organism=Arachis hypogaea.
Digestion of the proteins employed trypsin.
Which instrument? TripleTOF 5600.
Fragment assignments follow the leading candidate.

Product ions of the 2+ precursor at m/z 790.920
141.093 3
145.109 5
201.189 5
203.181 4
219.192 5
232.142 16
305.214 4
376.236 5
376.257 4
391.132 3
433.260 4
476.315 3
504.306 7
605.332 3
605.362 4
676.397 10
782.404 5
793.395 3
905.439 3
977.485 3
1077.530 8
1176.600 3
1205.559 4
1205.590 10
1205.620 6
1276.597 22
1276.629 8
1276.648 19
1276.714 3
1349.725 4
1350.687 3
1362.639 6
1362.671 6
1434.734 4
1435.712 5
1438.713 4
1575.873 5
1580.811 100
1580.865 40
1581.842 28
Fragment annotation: 232.142: y2 | 305.214: intact tag | 376.257: b1 | 476.315: a3 | 504.306: b3 | 605.362: b4 | 676.397: b5 | 782.404: p-NH3^2+ | 905.439: y9 | 1077.530: y11 | 1205.590: y13 | 1349.725: b12
Candidate peptides:
1. [iTRAQ8plex]-AGATAIGLSGMDGR | 90%
Mods: an iTRAQ 8-plex tag on the N-terminus
Elemental formula: C58[13C]7H113N20[15N]O22S
Monoisotopic mass: 1579.8295 Da
Intensity explained: 20%
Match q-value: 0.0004
Neutral mass: 1579.825 Da
Residues whose order the peaks leave open: G2-A3, I6-D12, G13-R14